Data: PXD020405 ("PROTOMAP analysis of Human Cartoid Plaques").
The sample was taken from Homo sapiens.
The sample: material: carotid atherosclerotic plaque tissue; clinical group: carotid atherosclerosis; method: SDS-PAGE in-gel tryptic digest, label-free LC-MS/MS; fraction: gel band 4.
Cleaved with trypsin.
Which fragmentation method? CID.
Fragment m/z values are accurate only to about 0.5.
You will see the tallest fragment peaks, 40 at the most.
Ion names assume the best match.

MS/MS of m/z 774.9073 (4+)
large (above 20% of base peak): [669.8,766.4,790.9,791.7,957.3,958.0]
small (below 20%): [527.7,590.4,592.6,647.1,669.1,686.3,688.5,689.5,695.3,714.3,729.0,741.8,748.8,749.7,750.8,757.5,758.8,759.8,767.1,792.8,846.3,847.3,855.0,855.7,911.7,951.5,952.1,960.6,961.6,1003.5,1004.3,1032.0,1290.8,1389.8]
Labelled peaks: 527.7 y15^3 | 741.8 y14^2 | 757.5 y7 | 758.8 b15^2 or y22-H2O^3 | 790.9 y15^2 | 957.3 b19^2 or y9 | 1003.5 y19^2
Peptide matches:
1) VKPPPSPTTEGPSLQPDLAPEEAAGTQRPK isolated at M+1 [doubtful, 25%]
2) VKPPPSPTTEGPSLQPDLAPEEAAGTQ[+0.9840]RPK [doubtful, 15%]
3) VKPPPSPTTEGPSLQ[+0.9840]PDLAPEEAAGTQRPK [doubtful, 10%]
Measured neutral mass: 3095.600 Da (M+1 peak)